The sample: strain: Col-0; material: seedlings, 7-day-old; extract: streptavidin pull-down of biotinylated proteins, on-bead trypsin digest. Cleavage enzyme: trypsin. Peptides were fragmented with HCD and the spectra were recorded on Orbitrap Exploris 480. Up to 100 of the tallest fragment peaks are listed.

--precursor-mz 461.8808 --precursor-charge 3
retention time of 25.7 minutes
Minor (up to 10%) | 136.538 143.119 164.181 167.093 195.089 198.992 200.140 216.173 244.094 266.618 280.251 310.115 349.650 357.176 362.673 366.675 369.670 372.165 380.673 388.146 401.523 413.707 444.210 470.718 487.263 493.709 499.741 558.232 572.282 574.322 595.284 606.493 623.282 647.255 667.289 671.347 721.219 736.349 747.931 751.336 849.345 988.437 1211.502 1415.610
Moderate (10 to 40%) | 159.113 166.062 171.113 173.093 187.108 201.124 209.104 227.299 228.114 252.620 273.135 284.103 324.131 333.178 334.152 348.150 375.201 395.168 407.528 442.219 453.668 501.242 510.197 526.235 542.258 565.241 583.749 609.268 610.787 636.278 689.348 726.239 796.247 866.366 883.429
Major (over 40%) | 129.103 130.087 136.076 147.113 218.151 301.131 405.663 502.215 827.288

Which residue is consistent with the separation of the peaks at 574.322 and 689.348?
Here the gap is 115.026, a match for aspartate (D) with its residue mass of 115.027.

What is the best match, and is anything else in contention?
YHAEGHDLQDAK
Match probability: 99%

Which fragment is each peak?
y1 147.113 | y2 218.151 | y3 333.178 | y3 2+ 167.093 | y5 574.322 | y6 689.348 | y7 2+ 413.707 | y8 883.429 | y8 2+ 442.219 | y10 2+ 542.258 | y11 2+ 610.787 | y11 3+ 407.528 | b2 301.131 | b3 372.165 | b5 558.232 | b6 2+ 348.150 | b7 2+ 405.663 | b9 2+ 526.235 | b10 2+ 583.749 | y1-H2O 129.103 | y1-NH3 130.087 | y2-H2O 200.140 | y2-NH3 201.124 | y4-NH3 444.210 | a2 273.135 | int GH 195.089 | int HA 209.104 | int QD 244.094 | int GHD 310.115 | int EGH 324.131 | int DLQ 357.176 | int HAEG 395.168 | Imm-Y 136.076